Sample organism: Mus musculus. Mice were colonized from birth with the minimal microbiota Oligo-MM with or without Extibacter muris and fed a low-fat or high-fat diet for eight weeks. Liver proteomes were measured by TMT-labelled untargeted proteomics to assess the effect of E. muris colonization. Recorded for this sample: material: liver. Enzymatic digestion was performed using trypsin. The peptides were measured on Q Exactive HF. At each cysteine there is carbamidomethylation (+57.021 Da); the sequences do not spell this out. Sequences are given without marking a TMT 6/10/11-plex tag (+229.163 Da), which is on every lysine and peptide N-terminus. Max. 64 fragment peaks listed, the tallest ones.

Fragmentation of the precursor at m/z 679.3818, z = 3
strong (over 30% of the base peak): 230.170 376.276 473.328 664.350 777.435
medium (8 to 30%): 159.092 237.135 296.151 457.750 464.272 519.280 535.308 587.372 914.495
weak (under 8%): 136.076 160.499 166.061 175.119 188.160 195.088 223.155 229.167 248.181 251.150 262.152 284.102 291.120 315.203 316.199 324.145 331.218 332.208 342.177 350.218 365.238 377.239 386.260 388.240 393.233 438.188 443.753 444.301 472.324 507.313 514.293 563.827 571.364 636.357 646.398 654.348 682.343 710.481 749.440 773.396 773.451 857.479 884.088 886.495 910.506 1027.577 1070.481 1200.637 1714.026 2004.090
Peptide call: YAAELHLVHWNPK, 0.90
PTMs: only the fixed ones; Molecular formula: C91[13C]8H148N22[15N]2O22; Monoisotopic mass: 2035.1409 Da; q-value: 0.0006; Organism: Mus musculus; Residues the ladder does not order: none
Ions assigned:
mz,ion
136.076,immonium Y
159.092,immonium W
223.155,int. LH-CO
230.170,cleaved tag
237.135,int. VH
251.150,int. LH
296.151,int. HW-CO
324.145,int. HW
350.218,int. HLV
365.238,a1
376.276,y1
393.233,b1
438.188,int. HWN
457.750,b6²⁺
464.272,b2
473.328,y2
507.313,a3
514.293,b7²⁺
535.308,b3
563.827,b8²⁺
587.372,y3
636.357,a4
664.350,b4
749.440,a5
773.451,y4
777.435,b5
886.495,a6
910.506,y5
914.495,b6
1027.577,b7